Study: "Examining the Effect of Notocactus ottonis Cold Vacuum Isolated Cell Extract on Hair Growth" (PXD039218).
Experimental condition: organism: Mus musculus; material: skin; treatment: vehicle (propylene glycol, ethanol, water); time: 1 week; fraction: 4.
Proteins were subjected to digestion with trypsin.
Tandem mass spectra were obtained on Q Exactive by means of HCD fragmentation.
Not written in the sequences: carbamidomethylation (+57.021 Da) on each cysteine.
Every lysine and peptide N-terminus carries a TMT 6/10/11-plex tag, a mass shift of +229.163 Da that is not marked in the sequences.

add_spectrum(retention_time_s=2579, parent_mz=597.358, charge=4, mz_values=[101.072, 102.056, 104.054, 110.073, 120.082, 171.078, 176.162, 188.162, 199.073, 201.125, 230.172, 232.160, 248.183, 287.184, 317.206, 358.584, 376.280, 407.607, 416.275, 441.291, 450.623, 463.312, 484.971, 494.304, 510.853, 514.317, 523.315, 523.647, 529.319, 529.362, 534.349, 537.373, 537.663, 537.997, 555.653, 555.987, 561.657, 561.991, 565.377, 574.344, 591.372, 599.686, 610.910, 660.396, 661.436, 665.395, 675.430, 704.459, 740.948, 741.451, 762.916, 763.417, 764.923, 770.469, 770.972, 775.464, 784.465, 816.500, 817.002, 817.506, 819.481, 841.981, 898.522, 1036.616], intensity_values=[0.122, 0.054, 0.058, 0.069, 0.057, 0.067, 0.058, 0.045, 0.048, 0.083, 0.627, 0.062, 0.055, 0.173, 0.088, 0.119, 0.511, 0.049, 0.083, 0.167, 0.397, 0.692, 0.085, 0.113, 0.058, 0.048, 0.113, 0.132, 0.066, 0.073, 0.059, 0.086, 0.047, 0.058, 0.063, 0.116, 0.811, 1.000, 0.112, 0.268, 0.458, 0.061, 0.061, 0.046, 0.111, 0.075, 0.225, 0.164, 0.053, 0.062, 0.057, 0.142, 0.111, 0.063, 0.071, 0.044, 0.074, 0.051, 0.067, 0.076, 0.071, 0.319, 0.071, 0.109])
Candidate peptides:
1) KKEFEMSN[Deamidated]LQSK 99%
Chemical formula: C95[13C]16H184N20[15N]4O30S
Intensity explained: 73%
Backbone bonds with an ion: 9 of 11
Observed mass: 2385.403 Da
Order not shown by the fragments: K1-E3
Peak labels: immonium Q at 101.072, immonium E at 102.056, immonium M at 104.054, immonium F at 120.082, cleaved tag at 230.172, y2++ at 232.160, y3-H2O++ at 287.184, b3+++ at 358.584, y1 at 376.280, b4+++ at 407.607, b5+++ at 450.623, y2 at 463.312, b6+++ at 494.304, b7+++ at 523.315, b7+++ isotope at 523.647, b3++ at 537.373, b8+++ at 561.657, b8+++ isotope at 561.991, y3-NH3 at 574.344, y3 at 591.372, b4++ at 610.910, b5++ at 675.430, y4 at 704.459, b6++ at 740.948, b6++ isotope at 741.451, b7-H2O++ at 775.464, b7++ at 784.465, y5 at 819.481, b8++ at 841.981, b9++ at 898.522